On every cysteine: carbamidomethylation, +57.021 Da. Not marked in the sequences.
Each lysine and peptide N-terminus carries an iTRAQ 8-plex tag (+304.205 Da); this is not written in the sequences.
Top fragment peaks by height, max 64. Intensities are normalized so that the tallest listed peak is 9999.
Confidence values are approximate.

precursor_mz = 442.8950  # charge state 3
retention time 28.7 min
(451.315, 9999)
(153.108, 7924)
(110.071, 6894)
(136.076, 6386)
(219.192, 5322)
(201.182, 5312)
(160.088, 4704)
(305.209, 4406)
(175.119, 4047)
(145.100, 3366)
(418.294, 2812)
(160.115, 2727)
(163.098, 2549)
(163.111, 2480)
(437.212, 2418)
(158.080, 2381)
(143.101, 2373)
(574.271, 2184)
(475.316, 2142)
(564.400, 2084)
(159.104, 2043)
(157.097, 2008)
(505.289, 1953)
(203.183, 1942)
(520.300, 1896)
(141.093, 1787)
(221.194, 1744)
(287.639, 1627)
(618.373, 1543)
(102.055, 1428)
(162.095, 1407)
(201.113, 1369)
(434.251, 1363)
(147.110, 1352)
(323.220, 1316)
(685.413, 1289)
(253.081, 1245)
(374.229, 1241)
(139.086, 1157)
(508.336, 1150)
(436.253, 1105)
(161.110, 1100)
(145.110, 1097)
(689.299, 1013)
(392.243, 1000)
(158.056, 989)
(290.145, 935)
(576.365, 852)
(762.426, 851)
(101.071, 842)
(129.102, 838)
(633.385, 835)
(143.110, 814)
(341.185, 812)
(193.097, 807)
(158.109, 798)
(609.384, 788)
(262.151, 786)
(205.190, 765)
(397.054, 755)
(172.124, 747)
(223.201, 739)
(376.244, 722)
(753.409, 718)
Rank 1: IGYDHFDR
Confidence: 99%
Molecular formula: C53[13C]7H87N16[15N]O17
Share of listed intensity explained: 23%
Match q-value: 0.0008
Protein: Putative teneurin-3-like (C7M84_019438, A0A423SEZ5)
Taxon: Penaeus vannamei
Neutral mass: 1325.663 Da
Marked peaks: immonium H = 110.07; immonium Y = 136.08; y1 = 175.12; y4(2+) = 287.64; y2 = 290.15; b1 = 418.29; y3 = 437.21; b2 = 475.32; y4 = 574.27; y5 = 689.30; b4 = 753.41

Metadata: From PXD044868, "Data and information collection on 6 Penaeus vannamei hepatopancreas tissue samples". Sample: Penaeus vannamei. Conditions of this sample: material: hepatopancreas; treatment: white spot syndrome virus infection; time: 12 h post infection. enzyme=trypsin. Note that the instrument was Q Exactive HF.